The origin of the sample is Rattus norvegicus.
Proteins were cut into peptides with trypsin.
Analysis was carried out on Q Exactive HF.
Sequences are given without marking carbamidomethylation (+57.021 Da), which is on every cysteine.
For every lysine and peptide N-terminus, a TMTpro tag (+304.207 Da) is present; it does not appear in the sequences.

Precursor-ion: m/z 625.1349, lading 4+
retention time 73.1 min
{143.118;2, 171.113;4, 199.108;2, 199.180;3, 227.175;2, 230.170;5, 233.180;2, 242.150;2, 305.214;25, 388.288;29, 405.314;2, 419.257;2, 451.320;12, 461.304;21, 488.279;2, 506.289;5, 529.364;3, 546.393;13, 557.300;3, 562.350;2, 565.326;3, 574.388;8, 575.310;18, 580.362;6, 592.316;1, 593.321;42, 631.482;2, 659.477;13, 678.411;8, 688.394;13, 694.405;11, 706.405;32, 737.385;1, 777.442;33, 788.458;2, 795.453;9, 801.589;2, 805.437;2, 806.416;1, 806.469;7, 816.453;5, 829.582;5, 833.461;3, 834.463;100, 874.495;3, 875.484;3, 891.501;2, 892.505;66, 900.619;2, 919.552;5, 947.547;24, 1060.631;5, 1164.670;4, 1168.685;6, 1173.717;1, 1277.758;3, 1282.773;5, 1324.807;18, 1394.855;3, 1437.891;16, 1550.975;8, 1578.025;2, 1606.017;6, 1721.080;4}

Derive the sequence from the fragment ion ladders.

The precursor ion (m/z 625.1349, charge 4+) has a neutral mass of 2496.510 Da.

Reading the y ions from the C-terminus, with water plus a proton (19.018) as the start:
y1 451.320: +432.302 = K(+304.21)
y2 580.362: +129.042 = E
y3 694.405: +114.043 = N
y4 795.453: +101.048 = T
y5 892.505: +97.052 = P
y6 1324.807: +432.302 = K(+304.21)
y7 1437.891: +113.084 = L/I
y8 1550.975: +113.084 = L/I
y10 1721.080: +170.105 = perhaps A + V, or G + L/I (order unknown)
Between the last y ion and the whole peptide (MH+): 776.44 = an open gap

The b ions, taken from the N-terminus, build up from a proton (1.007):
b 419.257: +418.250 = tentatively N, or G + G, after taking off the terminal +304.21
b 506.289: +87.032 = S
b 593.321: +87.032 = S
b 706.405: +113.084 = L/I
b 777.442: +71.037 = A
b 834.463: +57.021 = G
b 947.547: +113.084 = L/I
b 1060.631: +113.084 = L/I
b 1173.717: +113.086 = L/I
b 1606.017: +432.300 = K(+304.21)

Combined: (418.250 Da)SSLAGLLLKPTNEK. These steps give only the mass of each gap. L stands for leucine or isoleucine, which have the same mass.

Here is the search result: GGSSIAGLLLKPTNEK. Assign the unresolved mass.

(+304.21)-GG weighs 418.250, for the gap of 418.250.
Total: 2496.510 Da calculated, 2496.510 Da from the precursor.

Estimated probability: 0.99
Assigned peaks: 143.118 (int. GL-CO), 171.113 (int. GL), 199.108 (int. PT), 199.180 (int. LL-CO), 227.175 (int. LL), 242.150 (int. IAG), 305.214 (cleaved tag), 419.257 (b(2)), 451.320 (y(1)), 488.279 (b(3)-H2O), 506.289 (b(3)), 546.393 (int. LK), 562.350 (y(2)-H2O), 565.326 (a(4)), 575.310 (b(4)-H2O), 580.362 (y(2)), 593.321 (b(4)), 659.477 (int. LLK), 678.411 (a(5)), 688.394 (b(5)-H2O), 694.405 (y(3)), 706.405 (b(5)), 777.442 (b(6)), 795.453 (y(4)), 806.469 (a(7)), 816.453 (b(7)-H2O), 834.463 (b(7)), 874.495 (y(5)-H2O), 875.484 (y(5)-NH3), 892.505 (y(5)), 919.552 (a(8)), 947.547 (b(8)), 1060.631 (b(9)), 1173.717 (b(10)), 1324.807 (y(6)), 1437.891 (y(7)), 1550.975 (y(8)), 1578.025 (a(11)), 1606.017 (b(11)), 1721.080 (y(10))